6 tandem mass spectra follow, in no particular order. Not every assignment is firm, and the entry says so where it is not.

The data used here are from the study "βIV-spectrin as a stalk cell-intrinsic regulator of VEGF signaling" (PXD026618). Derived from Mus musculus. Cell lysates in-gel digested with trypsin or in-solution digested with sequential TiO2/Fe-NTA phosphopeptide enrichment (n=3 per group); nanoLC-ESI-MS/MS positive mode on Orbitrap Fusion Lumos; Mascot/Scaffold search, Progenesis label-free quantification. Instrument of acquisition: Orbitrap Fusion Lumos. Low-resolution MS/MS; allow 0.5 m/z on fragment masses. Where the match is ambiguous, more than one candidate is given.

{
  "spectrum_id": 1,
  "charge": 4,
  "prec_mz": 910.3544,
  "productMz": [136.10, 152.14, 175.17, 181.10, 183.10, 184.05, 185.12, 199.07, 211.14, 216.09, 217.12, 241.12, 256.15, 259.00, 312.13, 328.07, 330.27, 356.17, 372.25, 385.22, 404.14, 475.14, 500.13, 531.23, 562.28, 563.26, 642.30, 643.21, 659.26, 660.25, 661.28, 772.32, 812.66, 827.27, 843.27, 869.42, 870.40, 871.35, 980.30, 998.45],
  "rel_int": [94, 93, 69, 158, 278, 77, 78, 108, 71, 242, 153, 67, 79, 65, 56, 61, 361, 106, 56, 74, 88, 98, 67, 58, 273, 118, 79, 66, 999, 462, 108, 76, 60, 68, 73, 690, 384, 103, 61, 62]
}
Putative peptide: unassigned

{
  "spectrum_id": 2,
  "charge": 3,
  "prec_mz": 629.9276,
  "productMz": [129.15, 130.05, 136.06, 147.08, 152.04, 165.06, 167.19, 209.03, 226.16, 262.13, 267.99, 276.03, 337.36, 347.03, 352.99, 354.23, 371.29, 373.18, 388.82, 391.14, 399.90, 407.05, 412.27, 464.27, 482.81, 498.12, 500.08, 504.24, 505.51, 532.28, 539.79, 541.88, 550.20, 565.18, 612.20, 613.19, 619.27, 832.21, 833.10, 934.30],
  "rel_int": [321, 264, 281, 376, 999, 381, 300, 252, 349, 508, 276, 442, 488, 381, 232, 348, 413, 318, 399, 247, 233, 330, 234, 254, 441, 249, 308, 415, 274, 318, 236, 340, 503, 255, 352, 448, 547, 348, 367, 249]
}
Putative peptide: M[Oxidation]QAESQS[Phospho]PTNVDLEDK - 0.80 or M[Oxidation]QAESQSPT[Phospho]NVDLEDK - 0.10
These differ only in where the modification sits.
Labelled peaks (first sequence):
| m/z | ion |
|---|---|
| 129.15 | y1-H2O+ |
| 147.08 | y1+ |
| 262.13 | y2+ |
| 276.03 | b2+ |
| 347.03 | b3+ |
| 391.14 | y3+ |
| 504.24 | y4+ |
| 550.20 | y10-H3PO4++ |
| 619.27 | y5+ |

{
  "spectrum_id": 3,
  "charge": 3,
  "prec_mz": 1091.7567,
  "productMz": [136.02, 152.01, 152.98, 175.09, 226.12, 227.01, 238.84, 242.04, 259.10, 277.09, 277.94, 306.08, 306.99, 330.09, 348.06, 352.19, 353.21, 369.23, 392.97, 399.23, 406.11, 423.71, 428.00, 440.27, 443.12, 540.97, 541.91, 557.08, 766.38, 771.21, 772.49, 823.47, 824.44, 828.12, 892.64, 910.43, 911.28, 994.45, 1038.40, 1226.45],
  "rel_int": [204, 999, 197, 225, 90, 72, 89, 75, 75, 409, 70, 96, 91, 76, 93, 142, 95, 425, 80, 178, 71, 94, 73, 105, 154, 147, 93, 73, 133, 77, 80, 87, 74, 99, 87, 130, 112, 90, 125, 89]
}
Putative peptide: unassigned

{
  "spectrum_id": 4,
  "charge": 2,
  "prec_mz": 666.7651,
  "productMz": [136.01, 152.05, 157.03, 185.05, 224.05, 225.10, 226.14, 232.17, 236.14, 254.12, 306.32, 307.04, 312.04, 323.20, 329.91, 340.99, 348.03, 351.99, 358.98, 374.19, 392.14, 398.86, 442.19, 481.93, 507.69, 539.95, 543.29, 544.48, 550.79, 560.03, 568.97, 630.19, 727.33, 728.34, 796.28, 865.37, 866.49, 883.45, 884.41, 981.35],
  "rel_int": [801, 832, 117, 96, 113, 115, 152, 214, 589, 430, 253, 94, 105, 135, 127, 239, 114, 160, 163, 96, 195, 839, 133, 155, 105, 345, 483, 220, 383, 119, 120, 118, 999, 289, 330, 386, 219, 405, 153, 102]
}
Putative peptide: no confident match

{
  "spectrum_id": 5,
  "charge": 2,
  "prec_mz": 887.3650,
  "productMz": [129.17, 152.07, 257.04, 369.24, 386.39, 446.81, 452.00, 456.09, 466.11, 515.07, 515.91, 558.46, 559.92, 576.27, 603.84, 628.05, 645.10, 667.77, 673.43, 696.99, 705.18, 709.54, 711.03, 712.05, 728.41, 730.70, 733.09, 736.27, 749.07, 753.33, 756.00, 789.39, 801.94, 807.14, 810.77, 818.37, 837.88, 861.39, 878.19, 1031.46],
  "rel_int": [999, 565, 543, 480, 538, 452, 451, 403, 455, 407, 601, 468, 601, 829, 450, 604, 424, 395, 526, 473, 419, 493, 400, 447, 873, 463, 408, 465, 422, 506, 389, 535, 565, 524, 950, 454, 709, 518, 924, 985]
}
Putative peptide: no reliable match

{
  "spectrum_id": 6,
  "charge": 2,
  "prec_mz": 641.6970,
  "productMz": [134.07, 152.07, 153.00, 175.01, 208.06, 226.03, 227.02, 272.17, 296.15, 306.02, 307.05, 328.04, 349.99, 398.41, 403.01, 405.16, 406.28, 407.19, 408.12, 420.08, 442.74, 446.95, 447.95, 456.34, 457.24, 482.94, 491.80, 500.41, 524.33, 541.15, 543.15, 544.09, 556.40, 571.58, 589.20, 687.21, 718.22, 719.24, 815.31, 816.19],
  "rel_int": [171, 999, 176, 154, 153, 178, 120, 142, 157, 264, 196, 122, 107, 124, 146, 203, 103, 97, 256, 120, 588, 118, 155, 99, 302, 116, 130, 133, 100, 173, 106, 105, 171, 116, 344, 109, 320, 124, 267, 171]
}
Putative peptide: SDS[Phospho]PES[Phospho]DTER - 0.75 or S[Phospho]DSPES[Phospho]DTER - 0.15
These differ only in where the modification sits.
Labelled peaks (first sequence):
| m/z | ion |
|---|---|
| 175.01 | y1+ or a2+ |
| 272.17 | b3-H3PO4+ |
| 405.16 | y3+ |
| 457.24 | y7++ |
| 491.80 | y8-H3PO4++ |
| 589.20 | y5-H3PO4+ |
| 687.21 | y5+ |
| 718.22 | y6-H3PO4+ |
| 719.24 | y6-H3PO4+ M+1 |
| 815.31 | y7-H3PO4+ |